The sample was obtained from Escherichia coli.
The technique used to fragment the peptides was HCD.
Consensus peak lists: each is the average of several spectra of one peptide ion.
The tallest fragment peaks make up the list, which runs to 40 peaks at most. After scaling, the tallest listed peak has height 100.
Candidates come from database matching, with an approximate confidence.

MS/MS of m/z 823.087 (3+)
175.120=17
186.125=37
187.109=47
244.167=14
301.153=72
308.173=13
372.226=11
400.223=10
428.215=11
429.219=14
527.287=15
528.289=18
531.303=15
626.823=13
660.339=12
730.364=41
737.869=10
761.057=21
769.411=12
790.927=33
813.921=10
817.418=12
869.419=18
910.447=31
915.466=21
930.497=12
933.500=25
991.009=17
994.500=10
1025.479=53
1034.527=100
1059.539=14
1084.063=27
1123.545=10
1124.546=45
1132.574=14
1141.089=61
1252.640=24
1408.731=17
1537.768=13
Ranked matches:
* SVNVSDSKLEGVKVDSYELGWR (secure, 99%)
Explained intensity: 70%
Cleavages seen: 14 of 21
Peak identities:
175.120=17 y1
186.125=37 n/a
187.109=47 b2
244.167=14 n/a
301.153=72 b3
308.173=13 n/a
372.226=11 a4
400.223=10 b4
428.215=11 n/a
429.219=14 n/a
527.287=15 n/a
528.289=18 n/a
531.303=15 y4
626.823=13 y10²⁺
660.339=12 n/a
730.364=41 n/a
737.869=10 n/a
761.057=21 y20³⁺
769.411=12 n/a
790.927=33 n/a
813.921=10 b16-H2O²⁺
817.418=12 b8
869.419=18 n/a
910.447=31 y7
915.466=21 n/a
930.497=12 b9
933.500=25 y16²⁺
991.009=17 y17²⁺
994.500=10 n/a
1025.479=53 y8
1034.527=100 y18²⁺
1059.539=14 b10
1084.063=27 y19²⁺
1123.545=10 n/a
1124.546=45 y9
1132.574=14 y20-NH3²⁺
1141.089=61 y20²⁺
1252.640=24 y10
1408.731=17 y12
1537.768=13 y13